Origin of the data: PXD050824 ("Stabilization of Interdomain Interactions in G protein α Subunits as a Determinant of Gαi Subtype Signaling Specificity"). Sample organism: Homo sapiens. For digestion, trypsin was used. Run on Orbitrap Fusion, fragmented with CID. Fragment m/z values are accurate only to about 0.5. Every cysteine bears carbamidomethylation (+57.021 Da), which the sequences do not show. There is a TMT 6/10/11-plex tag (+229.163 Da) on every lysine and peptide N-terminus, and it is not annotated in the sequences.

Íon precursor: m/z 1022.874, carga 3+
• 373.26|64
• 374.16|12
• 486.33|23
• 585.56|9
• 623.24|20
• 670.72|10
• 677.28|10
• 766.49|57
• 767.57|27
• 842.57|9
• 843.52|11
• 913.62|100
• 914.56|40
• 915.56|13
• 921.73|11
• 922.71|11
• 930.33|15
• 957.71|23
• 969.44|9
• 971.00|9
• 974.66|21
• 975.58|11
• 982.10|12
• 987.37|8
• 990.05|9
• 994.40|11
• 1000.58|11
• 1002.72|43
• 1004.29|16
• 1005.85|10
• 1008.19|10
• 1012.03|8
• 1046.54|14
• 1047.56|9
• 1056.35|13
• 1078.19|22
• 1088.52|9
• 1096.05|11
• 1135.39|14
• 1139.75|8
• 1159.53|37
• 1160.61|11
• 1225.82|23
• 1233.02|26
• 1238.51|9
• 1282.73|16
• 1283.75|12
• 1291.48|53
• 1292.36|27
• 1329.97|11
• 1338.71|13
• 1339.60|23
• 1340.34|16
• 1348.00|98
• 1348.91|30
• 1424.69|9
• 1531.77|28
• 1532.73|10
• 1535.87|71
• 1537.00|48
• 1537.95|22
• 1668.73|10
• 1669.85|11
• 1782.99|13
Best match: LISPAMAPGSAGGPVPGGNSSSSSSVVIPTR
Confidence in the match: 90%
Modified residues: only the fixed ones; Bonds covered: 10 of 30; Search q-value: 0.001; Protein match: TBC1 domain family member 5 (TBC1D5, Q92609); Species: Homo sapiens; Observed mass: 3065.600 Da
Marked peaks:
| m/z | ion |
|---|---|
| 373.26 | y_3 |
| 374.16 | y_3 isotope |
| 486.33 | y_4 |
| 766.49 | y_16++ |
| 842.57 | b_6 |
| 913.62 | b_7 |
| 914.56 | b_7 isotope |
| 921.73 | y_20++ |
| 974.66 | b_20++ |
| 1000.58 | y_22++ |
| 1096.05 | b_23-H2O++ |
| 1139.75 | b_24-H2O++ |
| 1225.82 | b_11 |
| 1282.73 | b_12 |
| 1283.75 | b_12 isotope |
| 1291.48 | b_27++ |
| 1338.71 | b_28-H2O++ |
| 1339.60 | b_13 |
| 1348.00 | b_28++ |
| 1531.77 | y_16 |
| 1532.73 | y_16 isotope |
| 1535.87 | b_15 |
| 1537.00 | b_15 isotope |